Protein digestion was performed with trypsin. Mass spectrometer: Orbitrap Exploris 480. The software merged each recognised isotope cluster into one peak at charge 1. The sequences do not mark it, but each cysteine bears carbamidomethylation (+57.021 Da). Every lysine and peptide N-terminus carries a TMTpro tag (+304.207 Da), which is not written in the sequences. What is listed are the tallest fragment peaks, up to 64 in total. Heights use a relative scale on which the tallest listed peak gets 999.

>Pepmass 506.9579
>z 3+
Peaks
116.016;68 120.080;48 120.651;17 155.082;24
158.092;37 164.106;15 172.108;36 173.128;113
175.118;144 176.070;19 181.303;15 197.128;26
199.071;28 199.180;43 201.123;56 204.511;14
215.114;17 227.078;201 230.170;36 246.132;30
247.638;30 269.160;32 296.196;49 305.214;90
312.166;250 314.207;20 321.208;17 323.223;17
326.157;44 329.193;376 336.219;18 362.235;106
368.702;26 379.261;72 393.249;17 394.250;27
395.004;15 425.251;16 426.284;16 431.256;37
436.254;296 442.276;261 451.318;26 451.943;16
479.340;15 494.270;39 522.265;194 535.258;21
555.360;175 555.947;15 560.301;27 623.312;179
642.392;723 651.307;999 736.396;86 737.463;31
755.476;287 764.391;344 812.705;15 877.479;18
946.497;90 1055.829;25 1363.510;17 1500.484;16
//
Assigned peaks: y1 at 175.118; y3 at 329.193; y4 at 442.276; y5 at 555.360; y6 at 642.392; y7 at 755.476; b1 at 362.235; b2 at 522.265; b3 at 651.307; b4 at 764.391; b5 at 877.479; y1-NH3 at 158.092; y2-NH3 at 215.114; y3-NH3 at 312.166; y4-NH3 at 425.251; y7-H2O at 737.463; b6-H2O at 946.497; a2 at 494.270; a3 at 623.312; a4 at 736.396; internal-PG at 155.082; internal-LS-CO at 173.128; internal-LS at 201.123; internal-ILS-H2O at 296.196; internal-ILS at 314.207; intact tag at 305.214
Putative peptide: GCEILSIIPGR (0.99)
Calculated monoisotopic mass: 1517.8560 Da | Precursor error: -2.7 ppm | Share of listed intensity explained: 76% | Termini: one end was not made by the enzyme